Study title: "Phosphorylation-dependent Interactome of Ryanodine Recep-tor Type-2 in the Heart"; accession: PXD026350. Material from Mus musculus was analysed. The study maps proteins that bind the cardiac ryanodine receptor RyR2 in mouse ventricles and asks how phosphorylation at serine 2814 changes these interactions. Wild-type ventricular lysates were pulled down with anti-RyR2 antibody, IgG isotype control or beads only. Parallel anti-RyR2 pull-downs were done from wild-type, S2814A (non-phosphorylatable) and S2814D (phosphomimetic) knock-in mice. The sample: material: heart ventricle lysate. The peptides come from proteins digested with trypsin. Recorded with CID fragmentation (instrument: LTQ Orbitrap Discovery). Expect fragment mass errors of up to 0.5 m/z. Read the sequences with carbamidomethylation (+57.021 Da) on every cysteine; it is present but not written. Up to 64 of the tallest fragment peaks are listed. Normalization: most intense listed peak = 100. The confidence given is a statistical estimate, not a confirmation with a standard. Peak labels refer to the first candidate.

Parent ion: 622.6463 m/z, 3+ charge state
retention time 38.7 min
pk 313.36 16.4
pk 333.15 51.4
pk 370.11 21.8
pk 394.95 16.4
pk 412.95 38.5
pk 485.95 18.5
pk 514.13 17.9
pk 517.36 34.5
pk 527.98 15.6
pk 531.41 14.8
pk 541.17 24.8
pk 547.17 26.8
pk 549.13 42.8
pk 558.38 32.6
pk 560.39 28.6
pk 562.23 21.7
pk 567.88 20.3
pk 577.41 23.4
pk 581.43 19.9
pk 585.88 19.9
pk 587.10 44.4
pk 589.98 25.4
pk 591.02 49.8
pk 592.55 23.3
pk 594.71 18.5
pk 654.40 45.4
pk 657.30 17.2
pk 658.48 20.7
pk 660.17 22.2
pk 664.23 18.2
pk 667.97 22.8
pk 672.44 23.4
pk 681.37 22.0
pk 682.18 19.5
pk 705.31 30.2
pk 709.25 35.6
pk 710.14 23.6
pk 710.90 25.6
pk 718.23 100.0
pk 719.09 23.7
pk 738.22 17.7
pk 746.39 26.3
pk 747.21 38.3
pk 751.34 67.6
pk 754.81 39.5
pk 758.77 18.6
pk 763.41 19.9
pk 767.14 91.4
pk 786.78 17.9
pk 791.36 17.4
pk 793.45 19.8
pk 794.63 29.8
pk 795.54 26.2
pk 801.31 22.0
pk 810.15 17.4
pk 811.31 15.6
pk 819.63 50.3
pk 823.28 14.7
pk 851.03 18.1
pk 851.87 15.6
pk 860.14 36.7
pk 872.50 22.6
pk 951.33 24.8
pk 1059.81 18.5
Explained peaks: 333.15 y3; 517.36 y5; 664.23 y6; 751.34 y7; 951.33 y9; 560.39 y11^2; 667.97 y13^2; 718.23 y14^2; 660.17 b6; 747.21 b7; 558.38 b11^2; 710.90 b14^2; 514.13 b5-H2O; 860.14 b17^2 or y17-H2O^2
Assignment: ETTVTQSPASLSM[Oxidation]AIGEK - 0.99
PTMs: oxidation on M13 | Calculated monoisotopic mass: 1864.9088 Da | Error: +4.4 ppm | Explained intensity: 29% | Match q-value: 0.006 | Taxon: Mus musculus | Specificity: one end was not made by the enzyme